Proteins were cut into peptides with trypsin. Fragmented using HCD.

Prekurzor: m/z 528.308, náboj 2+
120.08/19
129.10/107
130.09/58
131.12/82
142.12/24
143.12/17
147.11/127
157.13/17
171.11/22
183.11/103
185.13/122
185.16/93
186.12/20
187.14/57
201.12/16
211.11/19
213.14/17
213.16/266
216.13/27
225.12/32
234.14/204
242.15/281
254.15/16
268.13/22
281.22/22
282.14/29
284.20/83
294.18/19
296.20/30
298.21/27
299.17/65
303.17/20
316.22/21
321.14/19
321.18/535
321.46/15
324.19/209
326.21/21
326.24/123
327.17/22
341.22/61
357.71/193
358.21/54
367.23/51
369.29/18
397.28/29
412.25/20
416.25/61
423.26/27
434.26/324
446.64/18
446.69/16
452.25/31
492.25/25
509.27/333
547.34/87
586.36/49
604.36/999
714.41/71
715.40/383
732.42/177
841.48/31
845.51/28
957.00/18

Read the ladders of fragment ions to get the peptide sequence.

Neutral mass 1054.601 Da (precursor m/z 528.308, 2+).

Stepping through the y ions from the C-terminus, beginning from water plus a proton (19.018):
y1 147.11: +128.09 = K
y2 234.14: +87.03 = S
y3 321.18: +87.04 = S
y4 434.26: +113.08 = L/I
y5 547.34: +113.08 = L/I
y6 604.36: +57.02 = G
y7 732.42: +128.06 = Q
y8 845.51: +113.09 = L/I
From the final y ion to the full peptide (MH+): 210.10 = an open gap

b ladder from the N-terminus, baseline proton = 1.007:
b(n) 211.11: +210.10 = an open gap
b(n) 324.19: +113.08 = L/I
b(n) 452.25: +128.06 = Q
b(n) 509.27: +57.02 = G

The steps fix [210.10 Da]LQGLLSSK, where a mass stands for residues that they leave open. Leu and Ile weigh the same, so both are written L.

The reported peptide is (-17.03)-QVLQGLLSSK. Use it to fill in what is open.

(-17.03)-QV accounts for the 210.10 gap (calc. 210.100).
Its calculated mass is 1054.602 Da, and the precursor gives 1054.601.

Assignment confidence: 0.99
Peak identities: 129.10 [y1-H2O], 130.09 [y1-NH3], 143.12 [internal-GL-CO], 147.11 [y1], 171.11 [internal-GL], 183.11 [a2], 185.16 [internal-VL-CO], 201.12 [internal-LS], 211.11 [b2], 213.16 [internal-VL], 216.13 [y2-H2O], 234.14 [y2], 242.15 [internal-LQ], 284.20 [internal-GLL], 296.20 [a3], 299.17 [internal-LQG], 303.17 [y3-H2O], 321.18 [y3], 324.19 [b3], 341.22 [internal-VLQ], 357.71 [y7-H2O++], 416.25 [y4-H2O], 423.26 [y8++], 434.26 [y4], 452.25 [b4], 492.25 [b5-NH3], 509.27 [b5], 547.34 [y5], 586.36 [y6-H2O], 604.36 [y6], 714.41 [y7-H2O], 715.40 [y7-NH3], 732.42 [y7], 845.51 [y8]